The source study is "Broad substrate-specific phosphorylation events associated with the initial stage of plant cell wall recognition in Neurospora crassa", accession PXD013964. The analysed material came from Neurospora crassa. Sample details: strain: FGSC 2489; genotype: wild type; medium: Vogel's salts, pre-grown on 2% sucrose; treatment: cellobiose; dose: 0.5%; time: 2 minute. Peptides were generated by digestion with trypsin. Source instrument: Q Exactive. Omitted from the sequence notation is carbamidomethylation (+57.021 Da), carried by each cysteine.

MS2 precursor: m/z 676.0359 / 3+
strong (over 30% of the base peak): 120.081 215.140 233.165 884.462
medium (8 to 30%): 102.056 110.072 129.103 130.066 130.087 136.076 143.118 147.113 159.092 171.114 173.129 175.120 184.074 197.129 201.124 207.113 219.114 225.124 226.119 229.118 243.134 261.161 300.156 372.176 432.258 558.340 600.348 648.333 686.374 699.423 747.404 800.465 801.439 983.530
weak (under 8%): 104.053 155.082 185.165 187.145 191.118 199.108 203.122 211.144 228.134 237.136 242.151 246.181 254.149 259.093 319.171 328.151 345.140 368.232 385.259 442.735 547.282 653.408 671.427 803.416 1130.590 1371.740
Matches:
#1 LEELGLPTELKDVDDLVK, 0.90
Mods: none; Elemental formula: C90H152N20O32; Monoisotopic mass: 2025.0882 Da; Protein: Glycogen debranching enzyme (NCU00743, Q7SED5); Residues: 283-300; Taxon: Neurospora crassa; Residues whose order the peaks leave open: L1-E2, L4-L6, P7-K11, D12-L16
Assignments:
| m/z | ion |
|---|---|
| 102.056 | imm E |
| 129.103 | y1-H2O |
| 130.087 | y1-NH3 |
| 147.113 | y1 |
| 215.140 | a2 |
| 225.124 | b2-H2O |
| 243.134 | b2 |
| 246.181 | y2 |
| 372.176 | b3 |
| 686.374 | y12²⁺ |
| 803.416 | y7 |
| 1371.740 | y12 |